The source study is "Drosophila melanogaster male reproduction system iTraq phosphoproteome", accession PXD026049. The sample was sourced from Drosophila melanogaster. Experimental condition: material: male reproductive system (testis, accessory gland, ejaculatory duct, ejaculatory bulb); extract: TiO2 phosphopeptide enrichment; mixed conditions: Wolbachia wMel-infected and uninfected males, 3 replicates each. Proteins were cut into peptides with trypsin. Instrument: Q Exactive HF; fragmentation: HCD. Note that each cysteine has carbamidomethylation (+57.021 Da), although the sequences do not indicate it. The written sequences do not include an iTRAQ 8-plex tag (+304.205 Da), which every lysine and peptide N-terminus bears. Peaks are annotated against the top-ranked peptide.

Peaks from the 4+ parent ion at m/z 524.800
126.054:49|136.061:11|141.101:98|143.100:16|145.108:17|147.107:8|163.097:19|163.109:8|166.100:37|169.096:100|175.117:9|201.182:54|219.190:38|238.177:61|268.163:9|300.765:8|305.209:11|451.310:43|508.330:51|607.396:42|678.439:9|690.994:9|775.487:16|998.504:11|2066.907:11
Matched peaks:
mz,ion
268.163,internal-PAV
305.209,whole tag
451.310,y1
508.330,y2
607.396,y3
678.439,y4
775.487,y5
Peptide: RAS[Phospho]GGPNALLPAVGK
How sure: 90%
Mods: phosphorylation on S3
Calculated mass: 2095.1764 Da
From protein: Heat shock protein 27 (Hsp27, P02518)
Location: 73-87
Measured neutral mass: 2095.171 Da